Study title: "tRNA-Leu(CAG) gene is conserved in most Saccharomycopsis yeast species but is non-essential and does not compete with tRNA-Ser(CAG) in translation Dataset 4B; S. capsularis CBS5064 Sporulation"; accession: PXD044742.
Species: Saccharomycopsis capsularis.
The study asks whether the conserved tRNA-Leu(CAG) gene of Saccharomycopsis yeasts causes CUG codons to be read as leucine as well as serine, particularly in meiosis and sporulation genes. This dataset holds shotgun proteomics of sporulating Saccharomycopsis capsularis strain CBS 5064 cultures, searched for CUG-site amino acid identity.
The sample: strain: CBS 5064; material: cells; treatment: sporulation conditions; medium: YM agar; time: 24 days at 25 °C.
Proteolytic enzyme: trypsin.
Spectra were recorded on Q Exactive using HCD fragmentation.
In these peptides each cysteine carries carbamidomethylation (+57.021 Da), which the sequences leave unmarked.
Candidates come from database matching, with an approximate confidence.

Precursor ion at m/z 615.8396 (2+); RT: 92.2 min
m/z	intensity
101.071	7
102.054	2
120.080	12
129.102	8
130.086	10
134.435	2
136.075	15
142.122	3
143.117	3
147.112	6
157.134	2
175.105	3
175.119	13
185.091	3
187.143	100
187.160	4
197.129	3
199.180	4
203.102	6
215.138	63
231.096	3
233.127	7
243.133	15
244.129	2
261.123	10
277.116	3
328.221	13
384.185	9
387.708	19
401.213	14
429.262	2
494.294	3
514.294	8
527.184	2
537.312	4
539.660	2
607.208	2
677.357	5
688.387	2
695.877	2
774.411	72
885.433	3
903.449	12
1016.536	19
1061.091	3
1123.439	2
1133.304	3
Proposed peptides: {"TILEPYLPER": "99%"}
Modified residues: none; Formula: C57H91N13O17; Precursor error: -0.8 ppm; Explained intensity: 79%; Backbone bonds with an ion: 7 of 9; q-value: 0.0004
What each peak is: 187.143 (a2); 774.411 (y6); 215.138 (b2); 387.708 (y6++); 1016.536 (y8); 243.133 (internal-LE); 136.075 (imm. Y); 401.213 (y3); 175.119 (y1); 328.221 (b3); 903.449 (y7); 261.123 (internal-PY); 384.185 (y3-NH3); 514.294 (y4); 233.127 (internal-PY-CO); 677.357 (y5); 885.433 (y7-H2O); 197.129 (b2-H2O); 102.054 (imm. E)